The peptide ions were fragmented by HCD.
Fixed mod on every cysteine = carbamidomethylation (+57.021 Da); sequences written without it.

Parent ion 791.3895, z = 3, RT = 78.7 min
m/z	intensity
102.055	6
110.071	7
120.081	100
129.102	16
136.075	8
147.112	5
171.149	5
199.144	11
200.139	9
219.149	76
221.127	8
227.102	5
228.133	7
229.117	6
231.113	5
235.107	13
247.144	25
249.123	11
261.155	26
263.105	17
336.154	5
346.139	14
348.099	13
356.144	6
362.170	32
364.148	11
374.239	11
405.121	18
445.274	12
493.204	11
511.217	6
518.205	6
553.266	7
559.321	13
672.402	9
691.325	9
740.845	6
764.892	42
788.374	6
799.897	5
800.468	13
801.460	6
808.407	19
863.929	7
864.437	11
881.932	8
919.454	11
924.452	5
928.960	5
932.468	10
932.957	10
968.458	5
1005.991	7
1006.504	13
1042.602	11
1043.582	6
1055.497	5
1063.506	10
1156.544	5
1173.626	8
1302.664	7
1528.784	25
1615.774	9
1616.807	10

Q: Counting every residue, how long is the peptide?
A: Number of residues: 20.

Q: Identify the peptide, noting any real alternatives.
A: VFDFTFSPEEMKQLNALNKN [98%]

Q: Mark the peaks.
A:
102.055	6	imm. E
110.071	7	?
120.081	100	imm. F
129.102	16	?
136.075	8	?
147.112	5	?
171.149	5	?
199.144	11	?
200.139	9	LN-CO internal
219.149	76	a2
221.127	8	FT-CO internal
227.102	5	PE internal
228.133	7	LN internal
229.117	6	?
231.113	5	FT-H2O internal
235.107	13	FS internal
247.144	25	b2
249.123	11	FT internal
261.155	26	y2
263.105	17	?
336.154	5	TFS internal
346.139	14	DFT-H2O internal
348.099	13	?
356.144	6	PEE internal
362.170	32	b3
364.148	11	DFT internal
374.239	11	?
405.121	18	?
445.274	12	?
493.204	11	?
511.217	6	FDFT internal
518.205	6	?
553.266	7	?
559.321	13	y5
672.402	9	?
691.325	9	?
740.845	6	?
764.892	42	y13²⁺
788.374	6	?
799.897	5	y14-NH3²⁺
800.468	13	?
801.460	6	?
808.407	19	y14²⁺
863.929	7	?
864.437	11	?
881.932	8	y15²⁺
919.454	11	?
924.452	5	?
928.960	5	?
932.468	10	y16²⁺
932.957	10	?
968.458	5	?
1005.991	7	y17²⁺
1006.504	13	?
1042.602	11	y9
1043.582	6	?
1055.497	5	?
1063.506	10	y18²⁺
1156.544	5	?
1173.626	8	y10
1302.664	7	y11
1528.784	25	y13
1615.774	9	?
1616.807	10	?

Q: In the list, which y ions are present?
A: y2, y5, y9, y10, y11, y13, y14, y15, y16, y17 and y18.

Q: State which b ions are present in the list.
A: b2 and b3.